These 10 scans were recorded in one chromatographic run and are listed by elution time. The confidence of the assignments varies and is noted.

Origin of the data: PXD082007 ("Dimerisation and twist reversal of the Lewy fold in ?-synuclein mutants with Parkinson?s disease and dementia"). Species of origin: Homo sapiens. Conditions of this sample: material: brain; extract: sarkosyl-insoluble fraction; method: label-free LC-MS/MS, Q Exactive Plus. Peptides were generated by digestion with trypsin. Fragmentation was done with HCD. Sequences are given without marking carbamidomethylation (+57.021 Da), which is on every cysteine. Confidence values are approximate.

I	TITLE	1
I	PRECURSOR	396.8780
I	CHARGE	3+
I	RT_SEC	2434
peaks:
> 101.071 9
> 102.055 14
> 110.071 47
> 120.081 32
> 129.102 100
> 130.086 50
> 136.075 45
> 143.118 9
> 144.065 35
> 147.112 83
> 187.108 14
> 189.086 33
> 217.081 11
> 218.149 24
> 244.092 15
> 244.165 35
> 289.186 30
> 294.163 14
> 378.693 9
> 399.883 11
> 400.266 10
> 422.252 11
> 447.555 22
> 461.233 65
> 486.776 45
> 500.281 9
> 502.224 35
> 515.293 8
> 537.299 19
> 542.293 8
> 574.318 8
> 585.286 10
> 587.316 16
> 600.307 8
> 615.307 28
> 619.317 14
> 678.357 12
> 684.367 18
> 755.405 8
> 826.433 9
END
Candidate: DTERLIGDAAK
Reliability: 0.99
Fragment annotation: y1 +K (147.112), y2 +A (218.149), y3 +A (289.186), y5 +GD (461.233), y6 +I (574.318), y8 2+ +RL (422.252), y9 2+ +E (486.776), y10 2+ +T (537.299), b2 +DT (217.081), b4 +ER (502.224), b5 +L (615.307), y1-H2O (129.102), y1-NH3 (130.086), a2 (189.086), a5 (587.316), internal GDA (244.092), internal TERL (500.281), Imm-E (102.055)

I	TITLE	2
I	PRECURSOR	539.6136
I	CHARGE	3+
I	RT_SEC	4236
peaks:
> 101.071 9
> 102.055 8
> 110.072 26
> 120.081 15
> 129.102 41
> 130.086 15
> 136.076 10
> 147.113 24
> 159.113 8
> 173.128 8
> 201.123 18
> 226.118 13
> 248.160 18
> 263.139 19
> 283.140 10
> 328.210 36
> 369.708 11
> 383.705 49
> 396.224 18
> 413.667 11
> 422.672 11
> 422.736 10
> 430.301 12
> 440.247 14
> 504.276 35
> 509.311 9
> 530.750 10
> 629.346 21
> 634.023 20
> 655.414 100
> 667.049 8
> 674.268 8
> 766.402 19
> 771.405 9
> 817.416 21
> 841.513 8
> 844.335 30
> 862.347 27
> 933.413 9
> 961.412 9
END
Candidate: AGGRDCGTSVPQGLLK picked at isotope +1
Reliability: 0.90
Fragment annotation: y1 +K (147.113), y4 +GLL (430.301), y6 +PQ (655.414), y6 2+ (328.210), y8 +SV (841.513), b7 (674.268), b9 +TS (862.347), b10 +V (961.412), y1-H2O (129.102), y1-NH3 (130.086), b9-H2O (844.335), b9-H2O 2+ (422.672), a2 (101.071), internal PQG (283.140), internal PQGL (396.224), internal PQGLL (509.311)

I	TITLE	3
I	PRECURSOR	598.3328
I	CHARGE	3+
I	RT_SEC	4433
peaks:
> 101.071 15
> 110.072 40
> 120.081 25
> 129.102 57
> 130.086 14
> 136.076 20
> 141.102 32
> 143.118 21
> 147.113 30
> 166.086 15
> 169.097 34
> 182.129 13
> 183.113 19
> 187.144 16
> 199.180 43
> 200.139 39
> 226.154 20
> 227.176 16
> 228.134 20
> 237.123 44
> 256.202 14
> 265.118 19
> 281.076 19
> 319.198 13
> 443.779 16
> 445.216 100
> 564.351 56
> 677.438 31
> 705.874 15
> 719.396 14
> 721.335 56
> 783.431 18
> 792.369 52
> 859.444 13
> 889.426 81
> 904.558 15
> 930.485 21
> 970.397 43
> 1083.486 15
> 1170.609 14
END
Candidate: QVLGPKPALPAGTEDTAK
Reliability: 0.90
Fragment annotation: y1 +K (147.113), y3 +TA (319.198), y7 (721.335), y8 +A (792.369), y9 +P (889.426), y9 2+ (445.216), y12 +PAL (1170.609), y16 2+ (783.431), b2 +QV (228.134), b9 (904.558), y1-H2O (129.102), y1-NH3 (130.086), b9-H2O 2+ (443.779), a1 (101.071), a2 (200.139), internal PA-CO (141.102), internal PA (169.097), internal PK (226.154)

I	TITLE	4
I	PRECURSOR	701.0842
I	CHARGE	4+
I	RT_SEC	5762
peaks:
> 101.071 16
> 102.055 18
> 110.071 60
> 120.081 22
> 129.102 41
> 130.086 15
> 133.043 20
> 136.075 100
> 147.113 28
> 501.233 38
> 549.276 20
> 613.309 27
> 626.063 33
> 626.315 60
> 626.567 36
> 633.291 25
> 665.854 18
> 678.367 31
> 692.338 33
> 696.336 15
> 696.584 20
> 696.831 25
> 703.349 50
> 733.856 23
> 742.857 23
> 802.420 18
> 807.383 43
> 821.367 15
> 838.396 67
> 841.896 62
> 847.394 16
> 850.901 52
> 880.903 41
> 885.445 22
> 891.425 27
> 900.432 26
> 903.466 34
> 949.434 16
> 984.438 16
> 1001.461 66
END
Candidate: GFRGGLDVTHGQTGTESVYCNFRNK picked at isotope +1
Reliability: 0.99
Fragment annotation: y1 +K (147.113), y5 (678.367), y6 +C (838.396), y7 +Y (1001.461), y7 2+ (501.233), y15 2+ (880.903), y16 2+ +H (949.434), y16 3+ (633.291), b7 (703.349), b8 +V (802.420), b9 +T (903.466), b11 2+ +HG (549.276), b12 2+ +Q (613.309), b14 2+ +TG (692.338), b15 2+ +T (742.857), b16 2+ +E (807.383), b17 2+ +S (850.901), b18 2+ +V (900.432), b23 3+ (847.394), y1-H2O (129.102), y1-NH3 (130.086), y6-NH3 (821.367), y7-NH3 (984.438), b15-H2O 2+ (733.856), b17-H2O 2+ (841.896), b18-H2O 2+ (891.425), precursor-H2O 4+ (696.336), precursor-NH3 4+ (696.584), Imm-Q (101.071), Imm-E (102.055), Imm-H (110.071), Imm-F (120.081), Imm-C(cam) (133.043), Imm-Y (136.075), precursor-NH3 4+ iso1 (696.831)

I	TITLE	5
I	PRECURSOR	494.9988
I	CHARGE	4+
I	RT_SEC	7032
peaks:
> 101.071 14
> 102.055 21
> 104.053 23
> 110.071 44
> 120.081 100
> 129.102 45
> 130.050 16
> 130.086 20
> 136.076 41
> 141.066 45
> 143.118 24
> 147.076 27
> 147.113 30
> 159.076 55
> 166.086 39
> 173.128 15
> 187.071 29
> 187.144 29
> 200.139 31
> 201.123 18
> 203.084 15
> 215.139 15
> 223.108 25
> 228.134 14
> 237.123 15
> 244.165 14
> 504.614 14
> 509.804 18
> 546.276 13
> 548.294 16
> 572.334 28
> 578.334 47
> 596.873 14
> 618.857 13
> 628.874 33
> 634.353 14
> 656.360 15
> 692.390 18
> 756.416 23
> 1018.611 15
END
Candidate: GEMM(ox)DLQHGSLFLRTPK picked at isotope +1
Reliability: 0.45
Alternatives: GEM(ox)MDLQHGSLFLRTPK picked at isotope +1, probability 0.40
Fragment annotation, assuming the first: y1 +K (147.113), y2 +P (244.165), y9 (1018.611), y9 2+ (509.804), y10 2+ +H (578.334), y13 2+ +DLQ (756.416), y13 3+ (504.614), b2 +GE (187.071), y1-H2O (129.102), y1-NH3 (130.086), a2 (159.076), internal SL-CO (173.128), internal SL (201.123), Imm-Q (101.071), Imm-E (102.055), Imm-M (104.053), Imm-H (110.071), Imm-F (120.081)

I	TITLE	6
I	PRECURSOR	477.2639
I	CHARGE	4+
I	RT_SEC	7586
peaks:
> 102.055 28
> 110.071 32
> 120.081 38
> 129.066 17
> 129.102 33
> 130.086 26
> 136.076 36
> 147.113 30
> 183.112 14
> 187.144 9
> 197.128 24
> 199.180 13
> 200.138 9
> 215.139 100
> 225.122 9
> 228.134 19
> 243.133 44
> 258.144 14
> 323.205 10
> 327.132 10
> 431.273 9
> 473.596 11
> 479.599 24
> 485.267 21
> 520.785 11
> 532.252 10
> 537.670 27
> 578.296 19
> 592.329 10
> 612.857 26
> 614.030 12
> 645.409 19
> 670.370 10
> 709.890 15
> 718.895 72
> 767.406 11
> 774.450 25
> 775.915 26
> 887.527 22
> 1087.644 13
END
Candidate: LEINPDHSIIETLRQK
Reliability: 0.99
Fragment annotation: y1 +K (147.113), y3 +RQ (431.273), y5 +TL (645.409), y5 2+ (323.205), y6 +E (774.450), y7 +I (887.527), y9 +SI (1087.644), y10 2+ +H (612.857), y11 2+ +D (670.370), y12 2+ +P (718.895), y12 3+ (479.599), y13 2+ +N (775.915), b2 +LE (243.133), y1-H2O (129.102), y1-NH3 (130.086), y2-NH3 (258.144), y12-H2O 2+ (709.890), y13-NH3 2+ (767.406), b2-H2O (225.122), a2 (215.139), internal IN-CO (200.138), internal IN (228.134), internal NPD (327.132), Imm-E (102.055), Imm-H (110.071)

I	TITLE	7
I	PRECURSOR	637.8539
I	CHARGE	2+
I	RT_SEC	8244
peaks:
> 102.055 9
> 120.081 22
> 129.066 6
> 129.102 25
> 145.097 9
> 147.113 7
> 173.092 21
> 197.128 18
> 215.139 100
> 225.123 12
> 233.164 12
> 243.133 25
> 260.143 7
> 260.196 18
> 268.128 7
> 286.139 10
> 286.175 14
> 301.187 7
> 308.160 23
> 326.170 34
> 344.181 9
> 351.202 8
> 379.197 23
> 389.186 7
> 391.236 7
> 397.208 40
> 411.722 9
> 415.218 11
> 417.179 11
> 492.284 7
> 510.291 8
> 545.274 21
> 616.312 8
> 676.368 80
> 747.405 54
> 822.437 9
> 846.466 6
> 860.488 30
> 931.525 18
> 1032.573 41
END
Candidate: EITALAPSTMKI
Reliability: 0.99
Fragment annotation: y2 +KI (260.196), y3 +M (391.236), y4 +T (492.284), y6 +PS (676.368), y7 +A (747.405), y8 +L (860.488), y9 +A (931.525), y10 +T (1032.573), b2 +EI (243.133), b3 +T (344.181), b4 +A (415.218), b2-H2O (225.123), b3-H2O (326.170), b4-H2O (397.208), b5-H2O (510.291), a1 (102.055), a2 (215.139), internal TA-CO (145.097), internal TA (173.092), internal MK (260.143), internal PST-H2O (268.128), internal PST (286.139), internal ITA (286.175), internal PSTM (417.179), internal PSTMK (545.274)

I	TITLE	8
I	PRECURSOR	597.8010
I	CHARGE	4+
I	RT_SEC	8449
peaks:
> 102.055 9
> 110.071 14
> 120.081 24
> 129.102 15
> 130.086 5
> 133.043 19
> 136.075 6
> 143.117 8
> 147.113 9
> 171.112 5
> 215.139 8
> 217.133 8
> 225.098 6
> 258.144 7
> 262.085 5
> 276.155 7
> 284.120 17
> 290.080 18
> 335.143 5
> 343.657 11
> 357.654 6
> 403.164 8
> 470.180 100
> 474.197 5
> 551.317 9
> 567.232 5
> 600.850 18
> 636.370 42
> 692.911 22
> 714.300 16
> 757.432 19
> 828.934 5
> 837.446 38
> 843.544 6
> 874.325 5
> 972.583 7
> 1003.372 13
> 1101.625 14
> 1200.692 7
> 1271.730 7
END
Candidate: HSMNPFCEIAVEEAVRLKEK picked at isotope +1
Reliability: 0.99
Fragment annotation: y1 +K (147.113), y2 +E (276.155), y7 (843.544), y8 +E (972.583), y9 +E (1101.625), y9 2+ (551.317), y10 +V (1200.692), y10 2+ (600.850), y11 +A (1271.730), y11 2+ (636.370), y12 2+ +I (692.911), y13 2+ +E (757.432), y14 2+ +C (837.446), b2 +HS (225.098), b4 +MN (470.180), b5 +P (567.232), b5 2+ (284.120), b6 +F (714.300), b6 2+ (357.654), b7 +C (874.325), b8 +E (1003.372), y1-H2O (129.102), y1-NH3 (130.086), y2-H2O (258.144), y14-NH3 2+ (828.934), internal AV-CO (143.117), internal AV (171.112), internal CE-CO (262.085), internal CE (290.080), internal CEI (403.164), internal CEIA (474.197), Imm-E (102.055), Imm-H (110.071), Imm-F (120.081), Imm-C(cam) (133.043)

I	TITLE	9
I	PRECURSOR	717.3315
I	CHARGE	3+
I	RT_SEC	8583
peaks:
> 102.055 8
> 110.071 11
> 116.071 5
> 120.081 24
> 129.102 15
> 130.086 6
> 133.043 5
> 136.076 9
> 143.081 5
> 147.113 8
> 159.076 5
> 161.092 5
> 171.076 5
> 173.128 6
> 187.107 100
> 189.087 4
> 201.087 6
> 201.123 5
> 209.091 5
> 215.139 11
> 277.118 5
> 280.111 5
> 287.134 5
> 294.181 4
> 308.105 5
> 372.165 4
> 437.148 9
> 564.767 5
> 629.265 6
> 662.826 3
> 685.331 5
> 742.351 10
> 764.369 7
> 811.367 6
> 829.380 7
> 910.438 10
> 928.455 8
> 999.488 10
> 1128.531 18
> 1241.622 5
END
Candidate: AYHEQLSVAEITNACFEPA
Reliability: 0.99
Fragment annotation: y2 +PA (187.107), b3 +AYH (372.165), b5 +EQ (629.265), b6 +L (742.351), b7 +S (829.380), b8 +V (928.455), b9 +A (999.488), b10 +E (1128.531), b10 2+ (564.767), b11 +I (1241.622), b14 2+ +TNA (764.369), b7-H2O (811.367), b8-H2O (910.438), b12-H2O 2+ (662.826), internal LS-CO (173.128), internal AE (201.087), internal LS (201.123), internal IT (215.139), internal FE (277.118), internal CF-CO (280.111), internal TNA (287.134), internal CF (308.105), internal CFE (437.148), Imm-E (102.055), Imm-H (110.071), Imm-F (120.081), Imm-C(cam) (133.043), Imm-Y (136.076)

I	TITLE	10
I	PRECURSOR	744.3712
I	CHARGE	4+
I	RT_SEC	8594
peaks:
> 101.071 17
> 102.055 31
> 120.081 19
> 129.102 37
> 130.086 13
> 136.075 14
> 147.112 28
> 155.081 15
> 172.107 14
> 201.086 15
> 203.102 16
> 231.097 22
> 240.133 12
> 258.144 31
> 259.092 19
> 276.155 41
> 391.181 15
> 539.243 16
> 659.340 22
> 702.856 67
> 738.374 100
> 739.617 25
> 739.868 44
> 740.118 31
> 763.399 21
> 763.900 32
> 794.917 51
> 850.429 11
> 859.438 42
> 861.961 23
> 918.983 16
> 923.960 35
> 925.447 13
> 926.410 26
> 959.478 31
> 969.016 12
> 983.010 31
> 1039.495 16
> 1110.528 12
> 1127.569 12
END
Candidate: QADLEKEELAEELASSLSGRNALQDEK picked at isotope +1
Reliability: 0.90
Fragment annotation: y1 +K (147.112), y2 +E (276.155), y3 +D (391.181), y12 2+ (659.340), y13 2+ +S (702.856), y14 2+ +A (738.374), y15 2+ +L (794.917), y16 2+ +E (859.438), y17 2+ +E (923.960), y18 2+ +A (959.478), y1-H2O (129.102), y1-NH3 (130.086), y2-H2O (258.144), y16-H2O 2+ (850.429), b5-H2O (539.243), b8-NH3 (926.410), b9-NH3 (1039.495), b10-NH3 (1110.528), a1 (101.071), a2 (172.107), precursor-H2O 4+ (739.617), precursor-NH3 4+ (739.868), internal AE (201.086), internal EE-CO (231.097), internal EE (259.092), Imm-E (102.055), precursor-NH3 4+ iso1 (740.118)